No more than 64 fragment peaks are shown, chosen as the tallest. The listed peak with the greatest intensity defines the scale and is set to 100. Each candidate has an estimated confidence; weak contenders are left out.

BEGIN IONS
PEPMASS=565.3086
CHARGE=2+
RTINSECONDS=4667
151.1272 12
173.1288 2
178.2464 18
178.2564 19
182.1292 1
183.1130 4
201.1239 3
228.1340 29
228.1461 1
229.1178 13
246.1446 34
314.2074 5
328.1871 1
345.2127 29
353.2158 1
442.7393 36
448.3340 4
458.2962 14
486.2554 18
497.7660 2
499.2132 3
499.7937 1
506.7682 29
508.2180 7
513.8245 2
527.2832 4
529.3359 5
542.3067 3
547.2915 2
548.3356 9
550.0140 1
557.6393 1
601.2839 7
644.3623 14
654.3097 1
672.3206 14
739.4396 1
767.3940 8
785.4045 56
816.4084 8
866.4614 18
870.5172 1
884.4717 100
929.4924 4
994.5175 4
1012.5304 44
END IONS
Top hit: SLLGDDALVQV
Probability correct: 99%
Precursor error: -0.0 ppm
Cleavages seen: 8 of 10
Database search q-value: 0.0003
Organism: Homo sapiens
Neutral mass: 1128.603 Da
Peak assignments:
mz,ion
884.47,b9
785.40,b8
1012.53,b10
246.14,y2
228.13,y2-H2O
345.21,y3
486.26,b5
866.46,b9-H2O
644.36,y6
672.32,b7
458.30,y4
229.12,y2-NH3
816.41,y8
767.39,b8-H2O
601.28,b6
529.34,y5
314.21,b3
929.49,y9
183.11,b2-H2O
994.52,b10-H2O
201.12,b2
173.13,a2
654.31,b7-H2O
353.22,b4-H2O
328.19,y3-NH3

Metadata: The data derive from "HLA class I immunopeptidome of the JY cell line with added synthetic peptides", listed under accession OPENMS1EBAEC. Sample from Homo sapiens. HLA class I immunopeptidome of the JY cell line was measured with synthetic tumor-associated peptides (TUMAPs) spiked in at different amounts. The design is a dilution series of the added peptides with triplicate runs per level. Recorded for this sample: strain: JY cell line. Digestion enzyme: none used. Fragmentation method: CID.